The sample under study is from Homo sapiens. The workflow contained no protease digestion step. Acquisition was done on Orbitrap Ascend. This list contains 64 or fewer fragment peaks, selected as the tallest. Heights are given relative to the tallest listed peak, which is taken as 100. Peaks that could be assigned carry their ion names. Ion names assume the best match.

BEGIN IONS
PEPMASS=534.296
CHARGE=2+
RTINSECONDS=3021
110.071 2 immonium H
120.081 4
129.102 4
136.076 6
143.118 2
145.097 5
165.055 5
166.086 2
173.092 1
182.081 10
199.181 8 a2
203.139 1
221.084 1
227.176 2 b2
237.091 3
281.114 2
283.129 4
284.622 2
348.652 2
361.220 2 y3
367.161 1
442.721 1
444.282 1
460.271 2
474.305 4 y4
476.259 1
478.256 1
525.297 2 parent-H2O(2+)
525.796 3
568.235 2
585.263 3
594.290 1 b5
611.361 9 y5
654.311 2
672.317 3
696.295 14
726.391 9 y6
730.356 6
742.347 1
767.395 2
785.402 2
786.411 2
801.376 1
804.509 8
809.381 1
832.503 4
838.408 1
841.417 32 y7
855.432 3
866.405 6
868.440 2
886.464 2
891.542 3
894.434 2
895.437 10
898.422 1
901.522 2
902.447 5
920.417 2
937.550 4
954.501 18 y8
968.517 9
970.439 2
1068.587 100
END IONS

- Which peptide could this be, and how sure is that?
  - ILDDHLSRV (firm, 99%)

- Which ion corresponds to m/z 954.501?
  At m/z 954.501 the ion is y8, which denotes the last 8 residues (LDDHLSRV), charge 1+.

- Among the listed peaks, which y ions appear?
  y3, y4, y5, y6, y7 and y8.